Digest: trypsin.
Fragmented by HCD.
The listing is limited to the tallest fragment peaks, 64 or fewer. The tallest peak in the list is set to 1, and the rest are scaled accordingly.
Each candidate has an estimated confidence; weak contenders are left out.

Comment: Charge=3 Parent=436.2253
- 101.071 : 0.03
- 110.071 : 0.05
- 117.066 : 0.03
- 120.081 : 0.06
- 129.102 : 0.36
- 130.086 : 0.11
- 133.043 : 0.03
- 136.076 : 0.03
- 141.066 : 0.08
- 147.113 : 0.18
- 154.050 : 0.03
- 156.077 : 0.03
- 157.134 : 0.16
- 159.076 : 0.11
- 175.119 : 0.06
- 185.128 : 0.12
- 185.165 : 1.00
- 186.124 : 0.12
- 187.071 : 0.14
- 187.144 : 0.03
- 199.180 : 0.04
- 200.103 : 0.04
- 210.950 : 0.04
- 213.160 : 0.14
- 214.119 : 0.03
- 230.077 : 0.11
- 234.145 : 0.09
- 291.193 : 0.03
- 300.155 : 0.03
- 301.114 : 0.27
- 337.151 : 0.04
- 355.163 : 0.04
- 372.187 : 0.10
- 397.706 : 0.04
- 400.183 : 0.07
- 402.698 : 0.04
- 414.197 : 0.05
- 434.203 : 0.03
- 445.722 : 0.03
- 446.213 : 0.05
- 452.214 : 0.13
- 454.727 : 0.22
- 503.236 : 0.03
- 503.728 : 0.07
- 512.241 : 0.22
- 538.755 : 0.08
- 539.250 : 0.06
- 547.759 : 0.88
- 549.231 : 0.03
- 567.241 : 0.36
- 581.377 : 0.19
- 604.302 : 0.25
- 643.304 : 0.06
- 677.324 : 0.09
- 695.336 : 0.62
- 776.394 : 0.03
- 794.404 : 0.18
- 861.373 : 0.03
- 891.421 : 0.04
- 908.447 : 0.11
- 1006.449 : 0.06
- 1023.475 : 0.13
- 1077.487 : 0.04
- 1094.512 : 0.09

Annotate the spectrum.
y1 at 147.113, y2 at 234.145, y3 at 452.214, y4 at 567.241, y5 at 695.336, y6 at 794.404, y6^2+ at 397.706, y7 at 908.447, y7^2+ at 454.727, y8 at 1023.475, y8^2+ at 512.241, y9 at 1094.512, y9^2+ at 547.759, y10^2+ at 604.302, b2 at 213.160, y1-18 at 129.102, y1-17 at 130.086, y3-18 at 434.203, y4-18 at 549.231, y5-18 at 677.324, y6-18 at 776.394, y7-17 at 891.421, y7-18^2+ at 445.722, y7-17^2+ at 446.213, y8-17 at 1006.449, y8-18^2+ at 503.236, y8-17^2+ at 503.728, y9-17 at 1077.487, y9-18^2+ at 538.755, y9-17^2+ at 539.250, a2 at 185.165, internal IA-28 at 157.134, internal AD-28 at 159.076, internal IA at 185.128, internal NV-28 at 186.124, internal AD at 187.071, internal NV at 214.119, internal DN at 230.077, internal IAD at 300.155, internal ADN at 301.114, internal ADNV at 400.183, internal IADN at 414.197

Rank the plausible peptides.
VIADNVKDW(+31.99)SK
Chance of being right: 90%